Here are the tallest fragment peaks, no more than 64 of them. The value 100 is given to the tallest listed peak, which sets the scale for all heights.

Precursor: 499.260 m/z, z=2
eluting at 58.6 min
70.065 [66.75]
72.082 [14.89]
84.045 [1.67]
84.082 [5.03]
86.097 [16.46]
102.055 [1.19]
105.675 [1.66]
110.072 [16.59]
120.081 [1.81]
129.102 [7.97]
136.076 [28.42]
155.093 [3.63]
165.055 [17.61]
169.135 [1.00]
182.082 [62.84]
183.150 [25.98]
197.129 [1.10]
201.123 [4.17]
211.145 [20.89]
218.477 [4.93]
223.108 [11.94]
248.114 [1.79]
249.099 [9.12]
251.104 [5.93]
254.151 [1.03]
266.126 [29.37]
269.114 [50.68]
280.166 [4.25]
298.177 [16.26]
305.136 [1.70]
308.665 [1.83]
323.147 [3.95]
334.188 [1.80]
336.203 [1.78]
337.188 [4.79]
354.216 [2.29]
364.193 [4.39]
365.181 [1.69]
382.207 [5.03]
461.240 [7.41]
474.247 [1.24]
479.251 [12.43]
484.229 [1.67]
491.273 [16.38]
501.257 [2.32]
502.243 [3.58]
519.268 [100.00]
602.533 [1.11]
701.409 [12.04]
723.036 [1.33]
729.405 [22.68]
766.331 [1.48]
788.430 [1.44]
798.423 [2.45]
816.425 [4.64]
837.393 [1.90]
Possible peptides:
1. HQGPVPLSY - firm
Intensity explained: 87%
Cleavages seen: 6 of 8
Taxon: Homo sapiens
Order taken from the database: H1-Q2, P4-V5
Assignments:
| m/z | ion |
|---|---|
| 70.065 | imm P |
| 72.082 | imm V |
| 84.045 | imm Q-NH3 |
| 86.097 | imm L/I |
| 110.072 | imm H |
| 136.076 | imm Y |
| 169.135 | int(PV-CO) |
| 182.082 | y1+ |
| 183.150 | int(PL-CO) |
| 197.129 | int(PV) |
| 201.123 | int(LS) |
| 211.145 | int(PL) |
| 248.114 | b2-H2O+ |
| 249.099 | b2-NH3+ |
| 251.104 | y2-H2O+ |
| 254.151 | int(GPV) |
| 266.126 | b2+ |
| 269.114 | y2+ |
| 280.166 | int(PLS-H2O) |
| 298.177 | int(PLS) |
| 305.136 | b3-H2O+ |
| 308.665 | b6++ |
| 323.147 | b3+ |
| 382.207 | int(QGPV) |
| 461.240 | y4-H2O+ |
| 479.251 | y4+ |
| 491.273 | a5+ |
| 501.257 | b5-H2O+ |
| 502.243 | b5-NH3+ |
| 519.268 | b5+ |
| 701.409 | a7+ |
| 729.405 | b7+ |
| 798.423 | b8-H2O+ |

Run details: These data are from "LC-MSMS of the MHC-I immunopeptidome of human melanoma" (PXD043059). The sample was sourced from Homo sapiens. No protease was used to prepare these peptides. The instrument used was orbitrap.